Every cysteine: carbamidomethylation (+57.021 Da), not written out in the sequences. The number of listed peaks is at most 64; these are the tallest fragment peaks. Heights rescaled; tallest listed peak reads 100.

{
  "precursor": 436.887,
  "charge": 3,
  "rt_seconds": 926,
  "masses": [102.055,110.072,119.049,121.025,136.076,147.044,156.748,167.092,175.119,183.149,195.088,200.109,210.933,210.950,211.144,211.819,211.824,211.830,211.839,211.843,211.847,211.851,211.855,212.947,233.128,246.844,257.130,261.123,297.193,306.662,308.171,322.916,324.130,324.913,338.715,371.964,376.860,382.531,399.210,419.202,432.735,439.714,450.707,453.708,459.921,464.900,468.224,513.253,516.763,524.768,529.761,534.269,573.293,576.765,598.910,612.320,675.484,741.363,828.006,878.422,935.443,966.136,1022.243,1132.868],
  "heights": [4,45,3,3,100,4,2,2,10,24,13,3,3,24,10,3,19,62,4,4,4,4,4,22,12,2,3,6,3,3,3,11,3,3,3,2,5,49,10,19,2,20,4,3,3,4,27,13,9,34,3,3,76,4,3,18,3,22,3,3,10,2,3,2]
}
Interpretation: YPLGHEVNHSR
Estimated probability: 99%
Other possibilities: none in contention
Molecular formula: C57H85N19O17 | Intensity explained: 67% | Bond coverage: 9 of 10 | Protein: Breast cancer type 1 susceptibility protein (BRCA1, P38398) | Residues: 831-841 | Species: Homo sapiens | Measured neutral mass: 1307.639 Da | Order not fixed by the main ion series: H9-S10
Ion assignments: 102.055 is imm. E | 110.072 is imm. H | 136.076 is imm. Y | 167.092 is int(GH-CO) | 175.119 is y1 | 183.149 is int(PL-CO) | 195.088 is int(GH) | 200.109 is y3++ | 211.144 is int(PL) | 233.128 is a2 | 257.130 is y4++ | 261.123 is b2 | 306.662 is y5++ | 308.171 is int(LGH) | 324.130 is int(GHE) | 382.531 is y10+++ | 399.210 is y3 | 439.714 is y7++ | 468.224 is y8++ | 513.253 is y4 | 524.768 is y9++ | 534.269 is int(PLGHE) | 573.293 is y10++ | 612.320 is y5 | 741.363 is y6 | 878.422 is y7 | 935.443 is y8

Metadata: Taxonomy: Homo sapiens. Peptides were produced with trypsin as the protease. The experiment used HCD for fragmentation.